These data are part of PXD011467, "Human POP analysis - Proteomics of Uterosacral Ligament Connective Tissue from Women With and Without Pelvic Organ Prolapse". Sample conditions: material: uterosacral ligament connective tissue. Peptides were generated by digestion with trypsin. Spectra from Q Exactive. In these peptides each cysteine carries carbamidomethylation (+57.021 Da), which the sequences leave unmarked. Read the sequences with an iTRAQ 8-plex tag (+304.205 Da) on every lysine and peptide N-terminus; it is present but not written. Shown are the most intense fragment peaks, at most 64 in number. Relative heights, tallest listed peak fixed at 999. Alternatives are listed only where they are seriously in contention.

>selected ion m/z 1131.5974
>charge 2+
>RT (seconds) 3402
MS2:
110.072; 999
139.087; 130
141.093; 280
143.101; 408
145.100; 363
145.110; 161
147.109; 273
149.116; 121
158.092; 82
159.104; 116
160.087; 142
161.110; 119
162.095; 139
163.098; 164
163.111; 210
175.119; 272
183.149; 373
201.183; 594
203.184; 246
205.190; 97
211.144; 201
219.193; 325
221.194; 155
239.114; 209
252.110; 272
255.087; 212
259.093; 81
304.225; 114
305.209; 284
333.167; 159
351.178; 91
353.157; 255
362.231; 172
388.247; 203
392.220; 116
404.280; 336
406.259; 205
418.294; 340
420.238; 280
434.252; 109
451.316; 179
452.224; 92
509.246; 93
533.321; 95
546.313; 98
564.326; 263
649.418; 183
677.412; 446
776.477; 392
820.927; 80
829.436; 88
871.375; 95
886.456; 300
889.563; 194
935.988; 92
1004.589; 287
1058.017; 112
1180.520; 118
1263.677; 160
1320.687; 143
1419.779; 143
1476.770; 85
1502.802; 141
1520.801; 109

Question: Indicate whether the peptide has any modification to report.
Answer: The answer is no.

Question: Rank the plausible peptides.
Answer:
1. TTGIVLDSGDGVTHNVPIY, probability 0.99

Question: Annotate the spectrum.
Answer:
* 392.220 = y3+
* 406.259 = b1+
* 564.326 = b3+
* 677.412 = b4+
* 776.477 = b5+
* 889.563 = b6+
* 1004.589 = b7+
* 1263.677 = b10+
* 1320.687 = b11+
* 1419.779 = b12+
* 1520.801 = b13+
* 829.436 = b14++
* 886.456 = b15++
* 935.988 = b16++
* 546.313 = b3-H2O+
* 1502.802 = b13-H2O+
* 649.418 = a4+
* 351.178 = internal HNV
* 353.157 = internal THN
* 452.224 = internal VTHN
* 110.072 = immonium H
* 305.209 = tag ion

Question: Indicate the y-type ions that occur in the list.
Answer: y3.

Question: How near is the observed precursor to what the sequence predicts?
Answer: The theoretical value, m/z 1131.5996, yields a relative error of -1.9 ppm.